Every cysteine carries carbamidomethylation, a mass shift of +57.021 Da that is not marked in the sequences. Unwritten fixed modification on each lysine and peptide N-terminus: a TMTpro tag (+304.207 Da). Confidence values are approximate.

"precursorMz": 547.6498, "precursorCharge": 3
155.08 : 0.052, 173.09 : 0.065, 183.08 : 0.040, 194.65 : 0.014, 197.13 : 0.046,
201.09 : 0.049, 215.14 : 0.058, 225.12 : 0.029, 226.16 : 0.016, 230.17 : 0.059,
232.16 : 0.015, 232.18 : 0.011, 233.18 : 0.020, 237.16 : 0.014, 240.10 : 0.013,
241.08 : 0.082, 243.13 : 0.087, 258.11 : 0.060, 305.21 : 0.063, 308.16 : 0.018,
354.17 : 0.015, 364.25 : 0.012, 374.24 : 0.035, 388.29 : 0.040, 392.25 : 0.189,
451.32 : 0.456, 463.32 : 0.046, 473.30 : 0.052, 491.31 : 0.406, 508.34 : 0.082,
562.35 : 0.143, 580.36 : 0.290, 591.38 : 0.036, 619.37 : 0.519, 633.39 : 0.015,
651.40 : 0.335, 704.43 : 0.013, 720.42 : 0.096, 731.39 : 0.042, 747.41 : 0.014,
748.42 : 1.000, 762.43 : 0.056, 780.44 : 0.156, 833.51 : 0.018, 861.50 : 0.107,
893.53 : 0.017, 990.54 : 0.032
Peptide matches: {"SVQELEAEK": 0.99}
Mods: only the fixed ones
Molecular formula: C59[13C]14H123N13[15N]4O24
Precursor mass error: -0.1 ppm
Share of listed intensity explained: 89%
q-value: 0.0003
Source protein: NAD(P) transhydrogenase, mitochondrial (LOC103052898, A0A9F2NHG5)
Protein's organism: Python bivittatus
Neutral mass: 1639.928 Da
Residues the ladder does not order: none
Peak assignments: b(4) 748.42; b(3) 619.37; y(1) 451.32; b(2) 491.31; y(3) 651.40; y(2) 580.36; b(1) 392.25; y(4) 780.44; y(2)-H2O 562.35; b(5) 861.50; a(4) 720.42; internal-EL 243.13; internal-EA-CO 173.09; cleaved tag 305.21; internal-QE 258.11; internal-EL-CO 215.14; y(4)-H2O 762.43; b(2)-H2O 473.30; internal-EA 201.09; a(2) 463.32; b(4)-NH3 731.39; internal-EA-H2O 183.08; a(3) 591.38; b(6) 990.54; internal-EL-H2O 225.12; a(5) 833.51; y(5) 893.53; y(1)(2+) 226.16; y(3)-H2O 633.39; internal-QE-H2O 240.10; a(1) 364.25

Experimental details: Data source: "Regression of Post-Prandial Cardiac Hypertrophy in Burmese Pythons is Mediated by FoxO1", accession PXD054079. The sample under study is from Python bivittatus. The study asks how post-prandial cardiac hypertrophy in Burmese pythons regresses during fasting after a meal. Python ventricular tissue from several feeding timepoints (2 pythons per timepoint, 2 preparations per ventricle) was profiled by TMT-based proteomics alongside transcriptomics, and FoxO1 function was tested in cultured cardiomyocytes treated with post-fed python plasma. Recorded for this sample: material: heart ventricle tissue; mixed: pooled feeding timepoints (TMT multiplex). The proteins underwent trypsin digestion. MS/MS acquired on Q Exactive HF-X. Fragment m/z values are singly charged equivalents where a charge could be assigned, and as recorded otherwise.